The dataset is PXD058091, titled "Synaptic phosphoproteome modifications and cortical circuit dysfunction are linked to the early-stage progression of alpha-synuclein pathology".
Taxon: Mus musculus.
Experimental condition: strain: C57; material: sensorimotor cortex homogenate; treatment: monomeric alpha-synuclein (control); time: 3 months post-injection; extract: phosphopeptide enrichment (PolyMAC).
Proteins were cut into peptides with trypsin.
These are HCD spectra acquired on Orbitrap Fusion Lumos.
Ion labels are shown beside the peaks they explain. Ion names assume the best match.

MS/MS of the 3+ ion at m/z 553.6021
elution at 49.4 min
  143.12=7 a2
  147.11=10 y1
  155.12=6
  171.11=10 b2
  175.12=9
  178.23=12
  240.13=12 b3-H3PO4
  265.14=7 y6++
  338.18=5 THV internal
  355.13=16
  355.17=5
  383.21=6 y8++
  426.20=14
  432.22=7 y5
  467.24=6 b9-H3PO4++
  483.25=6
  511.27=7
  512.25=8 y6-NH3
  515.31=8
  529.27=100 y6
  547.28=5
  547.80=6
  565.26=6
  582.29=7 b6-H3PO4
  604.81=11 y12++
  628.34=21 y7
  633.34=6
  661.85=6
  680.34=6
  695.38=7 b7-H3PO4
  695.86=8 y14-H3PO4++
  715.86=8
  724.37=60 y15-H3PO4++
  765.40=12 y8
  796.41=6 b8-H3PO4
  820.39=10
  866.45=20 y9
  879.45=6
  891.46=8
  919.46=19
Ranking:
- IGS[+79.9663]LDNITHVPGGGNK (99%)
Modified residues: phosphorylation on S3
Calculated monoisotopic mass: 1657.7825 Da
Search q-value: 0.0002
Protein: Microtubule-associated protein tau (Mapt, P10637)
Taxon: Mus musculus